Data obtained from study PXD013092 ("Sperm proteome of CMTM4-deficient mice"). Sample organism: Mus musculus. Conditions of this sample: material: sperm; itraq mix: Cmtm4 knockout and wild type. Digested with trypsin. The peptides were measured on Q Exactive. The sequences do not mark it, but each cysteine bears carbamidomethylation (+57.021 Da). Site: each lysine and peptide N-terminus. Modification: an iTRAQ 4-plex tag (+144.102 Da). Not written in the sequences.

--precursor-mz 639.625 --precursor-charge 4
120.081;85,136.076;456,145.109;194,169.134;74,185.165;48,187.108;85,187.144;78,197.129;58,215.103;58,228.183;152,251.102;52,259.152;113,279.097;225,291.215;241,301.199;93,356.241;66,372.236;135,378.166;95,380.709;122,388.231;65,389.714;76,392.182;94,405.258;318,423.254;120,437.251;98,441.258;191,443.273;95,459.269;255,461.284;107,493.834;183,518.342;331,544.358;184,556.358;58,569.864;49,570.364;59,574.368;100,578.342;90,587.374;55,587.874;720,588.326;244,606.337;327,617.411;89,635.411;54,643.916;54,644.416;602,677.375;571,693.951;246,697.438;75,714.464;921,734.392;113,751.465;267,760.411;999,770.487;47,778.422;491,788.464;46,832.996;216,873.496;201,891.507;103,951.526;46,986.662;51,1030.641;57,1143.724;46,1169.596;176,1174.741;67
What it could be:
1. NLSFATIYDVLSTKPVLNK (0.99)
Molecular formula: C110[13C]9H195N26[15N]3O32 | Calculated mass: 2554.4736 Da | From protein: Acid ceramidase (Asah1, Q9WV54) | Location: 347-365 | Species: Mus musculus | Order not shown by the fragments: none
Assigned peaks: 120.08 immonium F, 136.08 immonium Y, 145.11 whole tag, 169.13 int(PV-CO), 187.11 int(DV-CO), 197.13 int(PV), 215.10 int(DV), 251.10 int(YD-CO), 259.15 b1, 279.10 int(YD), 291.22 y1, 372.24 b2, 378.17 int(YDV), 388.23 y2-NH3, 392.18 int(IYD), 405.26 y2, 441.26 b3-H2O, 443.27 int(STK-H2O), 459.27 b3, 461.28 int(STK), 493.83 y6++, 518.34 y3, 544.36 y7++, 574.37 int(LSTK), 578.34 a4, 587.87 y8++, 588.33 b4-H2O, 606.34 b4, 617.41 y4, 635.41 y9-H2O++, 644.42 y9++, 677.38 b5, 693.95 y10++, 697.44 y5-NH3, 714.46 y5, 751.47 y11++, 760.41 b6-H2O, 778.42 b6, 833.00 y12++, 873.50 b7-H2O, 891.51 b7, 986.66 y6, 1169.60 b9, 1174.74 y8